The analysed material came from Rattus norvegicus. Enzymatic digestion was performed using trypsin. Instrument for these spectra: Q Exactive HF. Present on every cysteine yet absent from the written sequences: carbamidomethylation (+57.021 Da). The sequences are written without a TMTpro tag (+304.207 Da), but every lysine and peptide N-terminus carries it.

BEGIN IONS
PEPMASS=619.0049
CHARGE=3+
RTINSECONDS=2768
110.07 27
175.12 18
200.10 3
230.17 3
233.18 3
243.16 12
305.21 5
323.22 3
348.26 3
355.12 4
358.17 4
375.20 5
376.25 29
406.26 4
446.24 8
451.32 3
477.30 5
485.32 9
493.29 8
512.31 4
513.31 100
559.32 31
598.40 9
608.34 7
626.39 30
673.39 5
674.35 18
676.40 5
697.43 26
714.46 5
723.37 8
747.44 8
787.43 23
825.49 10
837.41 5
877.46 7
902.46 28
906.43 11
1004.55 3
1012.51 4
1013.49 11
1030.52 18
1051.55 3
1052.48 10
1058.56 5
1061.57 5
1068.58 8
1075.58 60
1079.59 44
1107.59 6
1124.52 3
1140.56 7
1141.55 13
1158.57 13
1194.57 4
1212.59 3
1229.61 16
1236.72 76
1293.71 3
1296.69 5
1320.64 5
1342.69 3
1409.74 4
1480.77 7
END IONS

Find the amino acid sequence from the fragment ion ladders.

Charge 3+ and m/z 619.0049 put the neutral mass of the precursor at 1853.993 Da.

Start at 19.018 (water plus a proton) and follow the y series from the C-terminus:
y1 175.12: +156.10 = R
y3 375.20: +200.08 = tentatively A + E, order unknown
y4 446.24: +71.04 = A
y5 559.32: +113.08 = L/I
y6 674.35: +115.03 = D
y7 787.43: +113.08 = L/I
y8 902.46: +115.03 = D
y9 1030.52: +128.06 = Q
y10 1158.57: +128.05 = Q
y11 1229.61: +71.04 = A
y12 1342.69: +113.08 = L/I
Difference between MH+ and the last y ion: 512.31 = tentatively A + H, after taking off the terminal +304.21, order unknown

Reading from the N-terminal end, the b series starts at a proton (1.007):
b1 376.25: +375.24 = A with the terminal +304.21
b2 513.31: +137.06 = H
b3 626.39: +113.08 = L/I
b4 697.43: +71.04 = A
b5 825.49: +128.06 = Q
b7 1068.58: +243.09 = tentatively D + Q, or E + N, or G + W, order unknown
b9 1296.69: +228.11 = tentatively D + L/I, or E + V, or M + P, order unknown

What the steps support is AHLAQQDLDLA(200.08 Da)R; they leave the rest open. L = Leu or Ile.

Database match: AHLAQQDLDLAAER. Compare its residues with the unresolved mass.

The gap of 200.08 is AE, calculated 200.080.
The peptide's calculated mass is 1853.992 Da.

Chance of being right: 0.99
Ions assigned: y1 = 175.12, y3 = 375.20, y4 = 446.24, y5 = 559.32, y6 = 674.35, y7 = 787.43, y8 = 902.46, y9 = 1030.52, y10 = 1158.57, y11 = 1229.61, y12 = 1342.69, b1 = 376.25, b2 = 513.31, b3 = 626.39, b4 = 697.43, b5 = 825.49, b7 = 1068.58, b9 = 1296.69, y3-NH3 = 358.17, y9-H2O = 1012.51, y9-NH3 = 1013.49, y10-H2O = 1140.56, y10-NH3 = 1141.55, y11-NH3 = 1212.59, b7-NH3 = 1051.55, a1 = 348.26, a2 = 485.32, a3 = 598.40, int. AQ = 200.10, imm(H) = 110.07, intact tag = 305.21